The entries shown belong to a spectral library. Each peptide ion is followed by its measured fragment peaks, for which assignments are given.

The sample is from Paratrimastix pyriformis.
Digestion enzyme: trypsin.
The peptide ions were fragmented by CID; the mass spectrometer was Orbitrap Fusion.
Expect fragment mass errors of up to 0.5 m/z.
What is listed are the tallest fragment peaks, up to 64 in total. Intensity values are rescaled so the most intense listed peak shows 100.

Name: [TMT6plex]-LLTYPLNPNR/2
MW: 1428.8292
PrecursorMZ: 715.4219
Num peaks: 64
229.26 3
230.21 22
315.36 16 a1
342.34 4
343.33 39 b1
352.16 4
369.20 19 y3-NH3
386.29 8 y3
428.41 6 a2
455.52 5
456.36 35 b2
466.17 4
483.14 8 y4-NH3
500.15 4 y4
506.77 12
513.37 6
539.39 14 b3-H2O
556.52 4
557.34 32 b3
571.28 5
572.13 3
611.81 5
620.92 7
661.50 3
670.42 38
671.73 5
676.47 8
692.40 10 a4
693.79 100
695.07 5
697.59 4
698.47 4
699.22 4
700.40 5
702.43 21 b4-H2O
703.43 4 b4-H2O iso1
704.32 8
706.52 59 precursor-H2O++
710.31 35 y6
720.39 16 b4
740.34 4
741.42 3
755.17 3
804.34 10
805.54 5
873.35 32 y7
884.69 4
902.63 4 a6
930.40 15 b6
931.12 4
974.63 61 y8
993.58 4
1016.56 4
1043.76 4
1044.72 49 b7
1087.68 71 y9
1200.77 11
1255.85 7 b9
1257.82 4
1271.83 6
1272.73 9
1273.74 10
1274.75 27
1275.75 21
Estimated probability: 99%

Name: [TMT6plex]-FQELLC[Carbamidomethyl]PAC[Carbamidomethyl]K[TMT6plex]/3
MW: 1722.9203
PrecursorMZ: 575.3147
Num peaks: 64
230.32 3
268.86 3
329.15 5
351.89 6
352.76 100 y4++
353.58 6
374.20 8
376.25 18 y1
377.15 5
414.25 2
430.18 2
430.83 48 b5++
432.67 63 y5++
434.00 3
439.36 14
465.28 9
473.46 3
489.28 6 y6++
498.37 2
501.41 4
505.20 4 b2
510.01 5
510.85 58 b6++
513.37 6
514.35 3
533.82 7
536.25 23 y2
537.25 3 y2 iso1
538.85 4
557.43 6
559.11 8 b7++
561.68 4
563.33 4
565.88 3
566.72 14
568.79 5
585.44 4
586.41 3
590.65 2
594.78 9 b8++
607.26 9 y3
609.76 3
617.80 2
634.17 3
636.35 5
668.09 4
674.57 5
675.22 4
690.59 2
694.88 3
704.33 78 y4
705.44 10 y4 iso1
735.55 2
747.36 15 b4
748.35 3 b4 iso1
772.58 2
860.70 48
864.34 8 y5
865.25 3 y5 iso1
920.48 3
993.58 2
994.57 4
1020.59 39 b6
1021.64 11 b6 iso1
Estimated probability: 99%

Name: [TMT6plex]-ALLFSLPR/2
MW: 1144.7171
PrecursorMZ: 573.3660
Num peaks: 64
230.26 30
255.10 48 y2-NH3
272.20 11 y2
301.17 39 b1
358.52 14
376.29 24
414.31 36 b2
433.74 14
447.67 14
457.14 10
472.31 16 y4
473.26 12
484.22 12
485.75 9
489.40 11
492.10 15
493.21 13
495.04 10
514.76 15
515.86 10
527.37 38 b3
531.71 9
532.96 10
540.72 12
543.23 10
544.35 22
549.54 12
552.28 12
555.27 32
556.52 14
558.09 15
559.88 10
560.79 10
561.45 21
564.52 100 precursor-H2O++
565.91 13
582.79 12
586.97 9
602.21 13
609.10 15
614.98 13
616.59 10
619.37 44 y5
642.47 12
650.74 9
672.34 10
673.30 19
674.38 34 b4
709.76 19
715.43 11
732.37 43 y6
733.33 13 y6 iso1
743.44 24 b5-H2O
761.40 46 b5
786.94 10
845.44 51 y7
846.61 16 y7 iso1
856.57 49
874.49 59 b6
916.52 22
987.57 25
988.42 13
990.55 56
991.59 40
Estimated probability: 99%

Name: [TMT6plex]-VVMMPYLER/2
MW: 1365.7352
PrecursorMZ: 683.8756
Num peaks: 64
230.23 28
301.25 16 a1
329.26 37 b1
367.50 8
376.19 5
388.22 6
400.31 7
424.55 7
428.34 30 b2
487.24 10
488.71 27
515.25 7
520.82 5
521.50 5
534.36 15
548.25 5
552.57 9
554.17 7
559.27 43 b3
602.23 5
609.13 13
617.71 18
618.89 28
626.50 8
627.33 16
628.02 7
655.44 12
656.34 10
660.32 9 y5-NH3
661.51 6
662.61 27
666.24 9
667.07 5
667.72 8
672.07 17
674.92 24 precursor-H2O++
677.37 32 y5
690.33 36 b4
702.44 13
703.15 12
717.42 25
718.36 5
731.00 33
731.80 38
732.59 11
772.59 9
780.87 13
781.63 23
782.52 9
808.36 19 y6
824.07 8
825.12 13
836.36 7
939.53 51 y7
950.45 37 b6
1038.63 100 y8
1063.61 19 b7
1137.72 27
1192.70 37 b8
1208.71 13
1209.61 14
1210.63 37
1211.61 29
1212.71 20
Estimated probability: 99%

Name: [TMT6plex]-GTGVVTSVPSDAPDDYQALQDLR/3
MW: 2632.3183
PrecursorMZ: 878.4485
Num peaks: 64
288.21 4 y2
300.17 3
343.28 2
371.23 6
398.14 10
398.82 4
403.33 6 y3
407.25 4
456.97 22
465.91 7
491.30 2
531.33 10 y4
532.29 3 y4 iso1
544.39 11 b4
642.08 3
643.29 8 b5
644.34 7
645.42 2
650.96 11 b12++
658.52 4 y11-H2O++
667.16 16 y11++
667.84 20
703.00 11 y12++
715.45 10 y6
716.48 4
744.45 5 b6
760.99 2
813.49 11 b7-H2O
814.71 5
831.66 8 b7
843.25 6
844.07 10
852.78 100 y15++
857.86 23
859.25 2
861.44 6
912.56 10 b8-H2O
913.57 6 b8-H2O iso1
930.57 63 b8
931.75 33 b8 iso1
989.41 3
990.40 2
995.31 3
996.12 16 y18++
1043.61 2
1052.32 10 b19++
1053.21 2
1116.62 2
1173.56 4 b21++
1174.59 3
1229.70 4 b11
1230.75 11
1300.81 12 b12
1301.75 11 b12 iso1
1302.70 4
1333.76 16 y11
1334.76 13 y11 iso1
1335.67 3
1413.99 3
1414.91 3
1686.98 2
1703.82 15 y15
1704.90 17 y15 iso1
1706.02 6
Estimated probability: 99%

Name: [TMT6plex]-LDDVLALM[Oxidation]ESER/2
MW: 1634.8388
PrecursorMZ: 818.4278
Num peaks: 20
343.23 1 b1
458.18 3 b2
573.25 8 b3
672.25 1
777.54 2
780.29 1
785.43 2 b5
786.37 100
787.56 9
800.28 1
802.48 3
806.56 2
809.39 6 precursor-H2O++
856.45 2 b6
969.40 2
999.56 3
1000.39 1
1063.61 4 y9
1114.52 2
1178.60 2
Estimated probability: 99%